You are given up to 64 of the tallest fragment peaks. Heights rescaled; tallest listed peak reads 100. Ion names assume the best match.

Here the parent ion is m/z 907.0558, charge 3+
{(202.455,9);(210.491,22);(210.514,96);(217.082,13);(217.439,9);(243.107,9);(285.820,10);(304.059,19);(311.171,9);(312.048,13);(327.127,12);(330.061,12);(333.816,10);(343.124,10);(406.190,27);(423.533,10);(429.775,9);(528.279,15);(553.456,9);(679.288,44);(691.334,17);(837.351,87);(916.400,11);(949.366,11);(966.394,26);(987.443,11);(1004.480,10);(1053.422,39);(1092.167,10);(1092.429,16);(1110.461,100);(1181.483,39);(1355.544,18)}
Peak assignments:
ion	m/z
int(TD)	217.082
int(NQ)	243.107
b3-H2O	311.171
y4	406.190
b5	528.279
y7	679.288
b6	691.334
y9	837.351
b8-NH3	916.400
y10-NH3	949.366
y10	966.394
b9-NH3	987.443
b9	1004.480
y11	1053.422
y12-H2O	1092.429
y12	1110.461
y13	1181.483
y15	1355.544
Best hit: ISQQAYNQAGSTDSSAGSEGTGSESGDK - good
Elemental formula: C106H167N33O51
Theoretical neutral mass: 2718.1489 Da
Precursor error: -1.2 ppm
Protein match: Heat shock protein (TGME49_251780, A0A125YYP6)
Species: Toxoplasma gondii
Observed mass: 2718.146 Da

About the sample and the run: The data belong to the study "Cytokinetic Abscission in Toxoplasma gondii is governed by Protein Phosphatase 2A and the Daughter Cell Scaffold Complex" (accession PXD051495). The material is from Toxoplasma gondii. The protein sample was treated with trypsin for digestion. The experiment used Q Exactive HF as its mass spectrometer.